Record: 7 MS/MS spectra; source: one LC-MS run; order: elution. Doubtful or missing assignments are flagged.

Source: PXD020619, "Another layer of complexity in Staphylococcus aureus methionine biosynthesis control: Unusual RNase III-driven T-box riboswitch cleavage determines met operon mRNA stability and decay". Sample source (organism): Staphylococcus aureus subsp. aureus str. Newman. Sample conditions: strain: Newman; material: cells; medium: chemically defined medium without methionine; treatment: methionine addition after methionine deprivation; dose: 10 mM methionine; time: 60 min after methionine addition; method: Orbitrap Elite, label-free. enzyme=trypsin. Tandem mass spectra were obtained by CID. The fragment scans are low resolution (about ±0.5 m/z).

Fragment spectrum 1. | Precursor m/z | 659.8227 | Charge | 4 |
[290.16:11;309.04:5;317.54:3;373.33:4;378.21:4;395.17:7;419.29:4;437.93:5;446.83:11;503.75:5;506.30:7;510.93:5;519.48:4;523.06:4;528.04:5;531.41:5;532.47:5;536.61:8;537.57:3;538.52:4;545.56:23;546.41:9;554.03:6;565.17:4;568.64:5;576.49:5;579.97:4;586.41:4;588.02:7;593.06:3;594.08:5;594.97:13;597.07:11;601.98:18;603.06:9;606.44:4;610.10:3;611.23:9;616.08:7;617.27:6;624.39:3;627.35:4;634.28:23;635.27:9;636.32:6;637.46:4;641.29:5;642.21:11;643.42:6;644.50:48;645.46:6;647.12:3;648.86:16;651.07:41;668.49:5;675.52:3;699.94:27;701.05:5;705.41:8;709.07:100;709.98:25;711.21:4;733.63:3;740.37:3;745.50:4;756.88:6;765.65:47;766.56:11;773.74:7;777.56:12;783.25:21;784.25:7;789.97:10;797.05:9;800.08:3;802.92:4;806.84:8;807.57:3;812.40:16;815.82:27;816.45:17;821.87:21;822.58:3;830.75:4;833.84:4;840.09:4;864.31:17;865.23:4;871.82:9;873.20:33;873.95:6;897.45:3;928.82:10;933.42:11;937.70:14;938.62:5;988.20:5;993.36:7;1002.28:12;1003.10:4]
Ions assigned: 290.16 -> y2; 378.21 -> b3; 446.83 -> b7²⁺; 506.30 -> b4; 634.28 -> y5 or b5; 644.50 -> y11²⁺; 699.94 -> y12-H2O²⁺; 709.07 -> y12²⁺; 765.65 -> y13²⁺; 783.25 -> b20³⁺; 815.82 -> y14²⁺; 873.20 -> y15²⁺; 933.42 -> y8; 937.70 -> y16²⁺; 1002.28 -> y17²⁺ or b17²⁺
Peptide: M[+15.9949]T[-18.0106]FKQEENTIEVVRPSDSKEDR [weak, 40%]; or M[+15.9949]TFKQE[-18.0106]ENTIEVVRPSDSKEDR [very weak, 35%]; or M[+15.9949]TFKQEE[-18.0106]NTIEVVRPSDSKEDR [very weak, 10%]
The doubt is over which residue is modified.

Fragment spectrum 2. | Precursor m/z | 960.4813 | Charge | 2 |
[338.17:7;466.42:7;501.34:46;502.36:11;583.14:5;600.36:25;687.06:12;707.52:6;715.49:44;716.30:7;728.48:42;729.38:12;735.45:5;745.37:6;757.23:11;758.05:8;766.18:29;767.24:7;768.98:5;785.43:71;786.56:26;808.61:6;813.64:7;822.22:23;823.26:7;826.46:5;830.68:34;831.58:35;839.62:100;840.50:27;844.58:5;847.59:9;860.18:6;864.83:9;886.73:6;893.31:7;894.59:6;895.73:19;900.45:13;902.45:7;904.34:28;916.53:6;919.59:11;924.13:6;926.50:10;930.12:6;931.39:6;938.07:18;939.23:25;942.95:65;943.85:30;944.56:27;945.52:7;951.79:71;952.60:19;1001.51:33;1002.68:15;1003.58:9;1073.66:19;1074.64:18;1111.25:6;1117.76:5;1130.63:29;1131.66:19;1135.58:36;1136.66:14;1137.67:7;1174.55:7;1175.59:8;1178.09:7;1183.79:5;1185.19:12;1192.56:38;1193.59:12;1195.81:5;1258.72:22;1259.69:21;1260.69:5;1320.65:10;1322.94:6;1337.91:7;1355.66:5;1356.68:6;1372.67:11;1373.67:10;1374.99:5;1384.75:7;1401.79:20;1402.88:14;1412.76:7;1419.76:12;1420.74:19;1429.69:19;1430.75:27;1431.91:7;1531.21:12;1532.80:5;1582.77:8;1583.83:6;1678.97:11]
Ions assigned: 338.17 -> y2; 501.34 -> y3; 502.36 -> y3 isotope; 600.36 -> y4; 687.06 -> y10²⁺; 715.49 -> y11²⁺; 728.48 -> y5; 729.38 -> y5 isotope; 766.18 -> y12²⁺; 830.68 -> y13-H2O²⁺; 839.62 -> y13²⁺; 900.45 -> y6; 902.45 -> b8-NH3; 919.59 -> b8; 951.79 -> prec-H2O²⁺; 1001.51 -> y7; 1002.68 -> y7 isotope; 1130.63 -> y8; 1131.66 -> y8 isotope; 1174.55 -> b10-H2O; 1175.59 -> b10-NH3; 1192.56 -> b10; 1193.59 -> b10 isotope; 1258.72 -> y9; 1259.69 -> y9 isotope; 1320.65 -> b11; 1355.66 -> y10-NH3; 1372.67 -> y10; 1373.67 -> y10 isotope; 1401.79 -> b12-H2O; 1402.88 -> b12-H2O isotope; 1412.76 -> y11-NH3; 1419.76 -> b12; 1429.69 -> y11; 1582.77 -> b13; 1583.83 -> b13 isotope
Peptide: IEFTGNKETD[+57.0215]KVYYR [very weak, 35%]; or IEFTGNKETDK[+57.0215]VYYR [very weak, 30%]; or IEFTGNK[+57.0215]ETDKVYYR [very weak, 5%]
The doubt is over which residue is modified.

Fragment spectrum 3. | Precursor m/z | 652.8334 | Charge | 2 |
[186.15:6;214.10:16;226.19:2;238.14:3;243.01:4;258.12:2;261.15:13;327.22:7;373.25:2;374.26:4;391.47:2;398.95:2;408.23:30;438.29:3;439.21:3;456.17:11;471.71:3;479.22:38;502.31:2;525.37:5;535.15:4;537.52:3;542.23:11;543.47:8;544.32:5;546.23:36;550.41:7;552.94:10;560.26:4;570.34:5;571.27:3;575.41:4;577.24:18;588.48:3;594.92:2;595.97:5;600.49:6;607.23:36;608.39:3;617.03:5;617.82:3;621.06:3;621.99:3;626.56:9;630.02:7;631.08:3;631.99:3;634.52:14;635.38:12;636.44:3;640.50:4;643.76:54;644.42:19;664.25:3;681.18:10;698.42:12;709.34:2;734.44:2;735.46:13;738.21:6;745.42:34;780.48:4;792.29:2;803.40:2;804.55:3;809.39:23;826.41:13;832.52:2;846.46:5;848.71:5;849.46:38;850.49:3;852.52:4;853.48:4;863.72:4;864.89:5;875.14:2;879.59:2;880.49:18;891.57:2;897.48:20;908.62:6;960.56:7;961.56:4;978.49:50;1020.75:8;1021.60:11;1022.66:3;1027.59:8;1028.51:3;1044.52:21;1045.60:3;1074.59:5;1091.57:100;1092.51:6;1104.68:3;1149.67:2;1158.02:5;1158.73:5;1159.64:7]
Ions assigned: 186.15 -> a2; 214.10 -> b2; 261.15 -> y2; 327.22 -> b3; 408.23 -> y3; 438.29 -> b4-H2O; 456.17 -> b4; 479.22 -> y4; 542.23 -> a5; 546.23 -> y10²⁺; 550.41 -> y5; 570.34 -> b5; 607.23 -> y6; 608.39 -> y6 isotope; 643.76 -> prec-H2O²⁺; 698.42 -> b6; 735.46 -> y7; 809.39 -> b8-NH3; 826.41 -> b8; 849.46 -> y8; 850.49 -> y8 isotope; 880.49 -> b9-NH3; 897.48 -> b9; 960.56 -> y9-H2O; 961.56 -> y9-H2O isotope; 978.49 -> y9; 1027.59 -> b10-NH3; 1028.51 -> b10-NH3 isotope; 1044.52 -> b10; 1045.60 -> b10 isotope; 1091.57 -> y10; 1092.51 -> y10 isotope
Peptide: [+57.0215]-GVLENQGAAFNK [very weak, 35%]

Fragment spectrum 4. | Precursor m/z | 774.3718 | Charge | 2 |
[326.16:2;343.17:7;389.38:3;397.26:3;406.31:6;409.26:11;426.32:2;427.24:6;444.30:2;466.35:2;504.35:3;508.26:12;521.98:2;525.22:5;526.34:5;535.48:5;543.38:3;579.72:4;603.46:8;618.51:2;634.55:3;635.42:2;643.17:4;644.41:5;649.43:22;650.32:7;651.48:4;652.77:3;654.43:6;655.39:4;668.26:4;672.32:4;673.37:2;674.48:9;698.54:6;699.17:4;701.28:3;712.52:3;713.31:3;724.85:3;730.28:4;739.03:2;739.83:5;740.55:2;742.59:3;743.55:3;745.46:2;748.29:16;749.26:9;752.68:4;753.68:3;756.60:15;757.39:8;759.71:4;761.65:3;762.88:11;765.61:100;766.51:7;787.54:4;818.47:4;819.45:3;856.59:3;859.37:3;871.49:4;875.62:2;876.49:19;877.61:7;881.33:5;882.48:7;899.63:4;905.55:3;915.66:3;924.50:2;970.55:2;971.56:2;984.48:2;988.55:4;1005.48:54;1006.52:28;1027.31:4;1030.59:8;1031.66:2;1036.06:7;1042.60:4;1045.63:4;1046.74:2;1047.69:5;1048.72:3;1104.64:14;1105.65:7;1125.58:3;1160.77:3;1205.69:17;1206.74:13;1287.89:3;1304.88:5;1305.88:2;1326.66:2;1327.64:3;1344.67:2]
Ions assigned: 326.16 -> b3-NH3; 343.17 -> b3; 406.31 -> y3; 426.32 -> b4-H2O; 427.24 -> b4-NH3; 444.30 -> b4; 543.38 -> b5; 603.46 -> y10²⁺; 649.43 -> y5; 650.32 -> y5 isotope; 654.43 -> b6-H2O; 672.32 -> b6; 673.37 -> b6 isotope; 748.29 -> y6; 749.26 -> y6 isotope; 765.61 -> prec-H2O²⁺; 876.49 -> y7; 877.61 -> y7 isotope; 882.48 -> b8-NH3; 1005.48 -> y8; 1006.52 -> y8 isotope; 1104.64 -> y9; 1105.65 -> y9 isotope; 1125.58 -> b10-NH3; 1205.69 -> y10; 1206.74 -> y10 isotope; 1326.66 -> b12-H2O; 1327.64 -> b12-NH3; 1344.67 -> b12
Peptide: QDVTVEQVNEAMK[+57.0215] [weak, 55%]; or QDVTVEQVNEAM[+57.0215]K [very weak, 20%]
The doubt is over which residue is modified.

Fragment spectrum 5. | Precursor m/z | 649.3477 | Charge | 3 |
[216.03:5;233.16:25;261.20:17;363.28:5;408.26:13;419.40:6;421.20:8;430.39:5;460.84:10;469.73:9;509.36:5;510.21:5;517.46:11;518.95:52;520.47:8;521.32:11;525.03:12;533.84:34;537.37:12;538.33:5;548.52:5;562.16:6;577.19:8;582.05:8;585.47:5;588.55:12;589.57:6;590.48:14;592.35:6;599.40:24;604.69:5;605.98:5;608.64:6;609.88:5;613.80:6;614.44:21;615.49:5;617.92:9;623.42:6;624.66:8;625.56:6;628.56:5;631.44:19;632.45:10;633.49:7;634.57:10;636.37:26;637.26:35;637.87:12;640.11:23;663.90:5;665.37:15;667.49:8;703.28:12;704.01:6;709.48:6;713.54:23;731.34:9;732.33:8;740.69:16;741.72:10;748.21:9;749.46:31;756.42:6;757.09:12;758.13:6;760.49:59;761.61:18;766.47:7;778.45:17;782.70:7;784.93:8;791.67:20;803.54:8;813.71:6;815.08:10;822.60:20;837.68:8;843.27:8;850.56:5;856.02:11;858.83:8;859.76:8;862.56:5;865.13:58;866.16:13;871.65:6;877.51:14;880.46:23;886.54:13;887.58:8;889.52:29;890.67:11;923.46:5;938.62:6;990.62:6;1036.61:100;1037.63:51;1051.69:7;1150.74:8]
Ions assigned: 261.20 -> y4²⁺; 419.40 -> b8²⁺; 469.73 -> b9²⁺; 521.32 -> y4; 525.03 -> b10-H2O²⁺; 533.84 -> b10²⁺; 599.40 -> b11²⁺; 636.37 -> y5; 665.37 -> b6; 713.54 -> b13²⁺; 731.34 -> y6-H2O; 749.46 -> y6; 757.09 -> b14²⁺; 766.47 -> b7; 822.60 -> b15²⁺; 837.68 -> b8; 880.46 -> y7; 886.54 -> b16²⁺; 938.62 -> b9
Peptide: [+57.0215]-LGKPVITATQMLDSMQR [weak, 60%]; or LGK[+57.0215]PVITATQMLDSMQR [very weak, 5%]
The doubt is over which residue is modified.

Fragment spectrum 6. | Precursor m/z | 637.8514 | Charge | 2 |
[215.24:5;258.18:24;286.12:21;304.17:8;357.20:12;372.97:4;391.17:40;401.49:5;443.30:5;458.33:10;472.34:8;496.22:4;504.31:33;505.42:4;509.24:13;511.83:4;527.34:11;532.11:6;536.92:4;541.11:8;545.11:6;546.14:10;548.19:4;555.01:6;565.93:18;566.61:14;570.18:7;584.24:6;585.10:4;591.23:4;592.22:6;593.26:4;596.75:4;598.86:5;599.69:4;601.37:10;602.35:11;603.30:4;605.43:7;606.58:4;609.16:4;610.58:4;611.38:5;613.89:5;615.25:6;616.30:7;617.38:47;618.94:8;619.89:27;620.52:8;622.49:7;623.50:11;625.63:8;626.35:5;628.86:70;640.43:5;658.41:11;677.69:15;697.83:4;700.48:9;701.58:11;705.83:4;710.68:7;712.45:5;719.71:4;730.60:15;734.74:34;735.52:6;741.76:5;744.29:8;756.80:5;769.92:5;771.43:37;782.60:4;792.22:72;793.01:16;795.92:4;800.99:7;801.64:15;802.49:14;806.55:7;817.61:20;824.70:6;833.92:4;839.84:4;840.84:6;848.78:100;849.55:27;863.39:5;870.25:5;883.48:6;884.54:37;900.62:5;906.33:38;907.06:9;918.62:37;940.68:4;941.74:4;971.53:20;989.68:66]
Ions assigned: 258.18 -> a2; 286.12 -> b2; 304.17 -> y2; 357.20 -> b3; 391.17 -> y3; 458.33 -> b4; 504.31 -> y4; 505.42 -> y4 isotope; 527.34 -> b5-H2O; 617.38 -> y5; 628.86 -> prec-H2O²⁺; 640.43 -> b6-H2O; 658.41 -> b6; 712.45 -> y6-H2O; 730.60 -> y6; 771.43 -> b7; 817.61 -> y7; 884.54 -> b8; 900.62 -> y8-H2O; 918.62 -> y8; 971.53 -> b9; 989.68 -> y9
Peptide: [+57.0215]-DLATSLIISER [moderate, 70%]

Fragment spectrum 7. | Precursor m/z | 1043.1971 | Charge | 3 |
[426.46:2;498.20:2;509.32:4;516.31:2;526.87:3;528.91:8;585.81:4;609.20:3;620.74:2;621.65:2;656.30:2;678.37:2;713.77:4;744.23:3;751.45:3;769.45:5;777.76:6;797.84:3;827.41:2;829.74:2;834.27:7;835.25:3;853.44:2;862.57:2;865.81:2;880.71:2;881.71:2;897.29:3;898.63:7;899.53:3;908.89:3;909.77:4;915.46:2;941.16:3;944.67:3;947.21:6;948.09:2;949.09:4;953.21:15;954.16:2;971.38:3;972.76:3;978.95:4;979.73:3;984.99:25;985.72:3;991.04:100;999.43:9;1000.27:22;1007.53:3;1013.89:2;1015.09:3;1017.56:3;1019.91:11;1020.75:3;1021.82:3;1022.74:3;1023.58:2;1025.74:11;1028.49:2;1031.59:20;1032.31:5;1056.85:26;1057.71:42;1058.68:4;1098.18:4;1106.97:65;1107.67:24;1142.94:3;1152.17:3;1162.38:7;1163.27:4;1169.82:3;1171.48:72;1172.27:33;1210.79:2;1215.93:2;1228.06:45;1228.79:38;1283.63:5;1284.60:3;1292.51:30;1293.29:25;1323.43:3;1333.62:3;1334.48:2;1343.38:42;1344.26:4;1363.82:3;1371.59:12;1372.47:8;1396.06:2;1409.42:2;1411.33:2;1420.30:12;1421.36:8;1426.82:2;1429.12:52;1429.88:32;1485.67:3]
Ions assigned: 528.91 -> y9²⁺; 915.46 -> b9; 953.21 -> y26³⁺; 1000.27 -> y18²⁺; 1019.91 -> y28³⁺; 1057.71 -> y19²⁺; 1106.97 -> y20²⁺; 1171.48 -> y21²⁺; 1228.06 -> y22²⁺; 1292.51 -> y23²⁺; 1343.38 -> y24²⁺; 1371.59 -> y25²⁺; 1426.82 -> y13; 1429.12 -> y26²⁺
Peptide: ASLNGTELEVDTTEIQN[+0.9840]AALPNNKVESLR [strong, 85%]; or ASLNGTELEVDTTEIQ[+0.9840]NAALPNNKVESLR [very weak, 5%]
The doubt is over which residue is modified.